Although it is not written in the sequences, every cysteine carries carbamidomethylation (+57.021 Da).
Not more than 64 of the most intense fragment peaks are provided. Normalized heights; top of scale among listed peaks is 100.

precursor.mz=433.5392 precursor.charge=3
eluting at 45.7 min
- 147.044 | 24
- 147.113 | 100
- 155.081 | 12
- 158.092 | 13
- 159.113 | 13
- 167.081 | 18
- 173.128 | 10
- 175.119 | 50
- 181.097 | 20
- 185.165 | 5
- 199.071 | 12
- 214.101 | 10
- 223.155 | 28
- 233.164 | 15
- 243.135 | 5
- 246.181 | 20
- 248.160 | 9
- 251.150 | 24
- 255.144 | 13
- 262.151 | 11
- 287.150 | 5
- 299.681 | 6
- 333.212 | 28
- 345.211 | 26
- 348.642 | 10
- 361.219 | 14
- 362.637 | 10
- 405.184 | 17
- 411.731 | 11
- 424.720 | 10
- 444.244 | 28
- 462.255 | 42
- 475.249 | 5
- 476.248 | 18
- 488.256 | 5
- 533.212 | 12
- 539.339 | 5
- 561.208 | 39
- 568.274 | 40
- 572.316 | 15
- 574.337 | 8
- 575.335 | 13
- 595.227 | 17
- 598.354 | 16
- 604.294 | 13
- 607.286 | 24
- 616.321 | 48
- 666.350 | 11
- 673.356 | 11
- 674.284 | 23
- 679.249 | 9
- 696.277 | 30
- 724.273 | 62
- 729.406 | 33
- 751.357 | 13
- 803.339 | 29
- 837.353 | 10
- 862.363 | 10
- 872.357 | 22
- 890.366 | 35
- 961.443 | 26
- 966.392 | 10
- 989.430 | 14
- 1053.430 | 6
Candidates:
1) YCRDEIESVK, probability 99%
Modified residues: only the fixed ones | Chemical formula: C54H87N15O20S | Calculated monoisotopic mass: 1297.5973 Da | Mass error: -1.1 ppm | Intensity explained: 37% | Cleavages seen: 8 of 9 | From protein: Integrin beta-3 (ITGB3, P05106) | Position in protein: 660-669 | Species: Homo sapiens | Measured neutral mass: 1297.596 Da
Peak assignments: y1 (147.113), y2 (246.181), y3 (333.212), y4 (462.255), y5 (575.335), y8^2 (488.256), y9^2 (568.274), b4 (595.227), b5 (724.273), b5^2 (362.637), b6 (837.353), b7 (966.392), b8 (1053.430), y4-H2O (444.244), a5 (696.277), int CRDE (561.208)

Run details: Species sampled: Homo sapiens. Sample details: material: primary meningeal cells; extract: tryptic digest, total proteome. enzyme=trypsin. The data come from Q Exactive HF.